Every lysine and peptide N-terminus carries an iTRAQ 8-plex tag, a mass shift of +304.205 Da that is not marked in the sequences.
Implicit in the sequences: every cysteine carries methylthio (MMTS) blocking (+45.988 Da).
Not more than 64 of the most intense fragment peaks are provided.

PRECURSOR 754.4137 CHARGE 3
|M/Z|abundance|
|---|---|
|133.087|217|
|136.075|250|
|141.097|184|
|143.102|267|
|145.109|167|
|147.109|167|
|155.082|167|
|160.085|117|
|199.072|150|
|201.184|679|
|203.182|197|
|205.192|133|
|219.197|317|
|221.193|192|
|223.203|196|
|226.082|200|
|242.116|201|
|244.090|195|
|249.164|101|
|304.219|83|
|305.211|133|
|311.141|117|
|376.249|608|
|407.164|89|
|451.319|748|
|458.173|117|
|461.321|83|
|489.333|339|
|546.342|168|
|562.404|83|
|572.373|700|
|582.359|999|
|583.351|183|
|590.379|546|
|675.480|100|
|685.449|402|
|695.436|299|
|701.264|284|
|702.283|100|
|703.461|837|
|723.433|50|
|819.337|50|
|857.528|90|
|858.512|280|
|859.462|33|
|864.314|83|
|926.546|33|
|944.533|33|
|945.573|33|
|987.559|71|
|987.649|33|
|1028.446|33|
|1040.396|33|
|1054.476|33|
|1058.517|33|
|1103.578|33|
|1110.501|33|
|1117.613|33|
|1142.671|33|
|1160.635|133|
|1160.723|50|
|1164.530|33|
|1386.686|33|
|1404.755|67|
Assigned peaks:
y1 +K	451.319
y2 +M	582.359
y3 +I	695.436
y4 +Y	858.512
y5 +E	987.559
b1 +A	376.249
b2 +L	489.333
b3 +T	590.379
b4 +L	703.461
b6 +PG	857.528
b9 +SSE	1160.635
b3-H2O	572.373
b4-H2O	685.449
b7-H2O	926.546
b11-NH3	1386.686
internal PG	155.082
internal EN-H2O	226.082
internal EN	244.090
immonium Y	136.075
cleaved tag	305.211
Proposed peptide: ALTLPGSSENEYIMK - 99%
Modified residues: only the fixed ones; Elemental formula: C86[13C]14H165N23[15N]2O31S; Mass error: -1.8 ppm; Intensity explained: 57%; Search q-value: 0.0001; Organism: Homo sapiens; Observed mass: 2260.219 Da; Stretches of unproven order: P5-G6, S7-E9

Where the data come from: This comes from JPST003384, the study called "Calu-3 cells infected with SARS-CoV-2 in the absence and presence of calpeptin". Source organism: Homo sapiens. Proteins were digested with trypsin. Measurements were performed with TripleTOF 5600 as the instrument.